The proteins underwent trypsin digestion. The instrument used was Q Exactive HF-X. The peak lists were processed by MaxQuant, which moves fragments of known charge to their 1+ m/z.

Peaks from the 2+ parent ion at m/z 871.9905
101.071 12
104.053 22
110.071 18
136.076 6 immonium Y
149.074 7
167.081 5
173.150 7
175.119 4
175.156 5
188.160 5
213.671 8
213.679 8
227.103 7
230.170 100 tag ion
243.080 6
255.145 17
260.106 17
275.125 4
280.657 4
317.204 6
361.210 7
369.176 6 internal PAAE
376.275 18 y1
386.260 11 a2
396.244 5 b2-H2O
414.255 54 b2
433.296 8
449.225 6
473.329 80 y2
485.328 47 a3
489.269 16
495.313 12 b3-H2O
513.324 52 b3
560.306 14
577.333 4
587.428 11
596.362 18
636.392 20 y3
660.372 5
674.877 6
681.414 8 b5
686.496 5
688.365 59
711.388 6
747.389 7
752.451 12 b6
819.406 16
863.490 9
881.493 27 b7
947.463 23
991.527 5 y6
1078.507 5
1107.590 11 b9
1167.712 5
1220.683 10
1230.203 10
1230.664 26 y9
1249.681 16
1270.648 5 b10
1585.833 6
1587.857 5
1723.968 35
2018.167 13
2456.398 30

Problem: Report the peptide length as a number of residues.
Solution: Residues: 12.

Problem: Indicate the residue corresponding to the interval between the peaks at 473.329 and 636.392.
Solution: gap=163.063; residue=tyrosine (Y); residue mass=163.063

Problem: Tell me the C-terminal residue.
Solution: K = lysine.

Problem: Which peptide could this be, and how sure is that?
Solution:
1. (tmt)-PSVPAAEPEYPK(tmt): almost certain, 99%